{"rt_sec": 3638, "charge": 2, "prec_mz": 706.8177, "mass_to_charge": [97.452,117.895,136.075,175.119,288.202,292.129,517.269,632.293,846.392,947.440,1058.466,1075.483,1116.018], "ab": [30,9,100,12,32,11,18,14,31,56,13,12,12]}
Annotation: 175.119 = y1; 288.202 = y2; 517.269 = y4; 632.293 = y5; 846.392 = y7; 947.440 = y8; 1075.483 = y9; 1058.466 = y9-NH3; 292.129 = int. YQ; 136.075 = immonium Y
Call: SSYQTDVDNDLR
Certainty: 99%
Chemical formula: C57H89N17O25; Explained intensity: 85%; Bonds covered: 7 of 11; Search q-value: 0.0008; Measured neutral mass: 1411.621 Da; Specificity: one end was not made by the enzyme; Order not shown by the fragments: S1-Y3, D6-V7, N9-D10

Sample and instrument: Cleavage enzyme: trypsin. Analysis was carried out on Q Exactive Plus.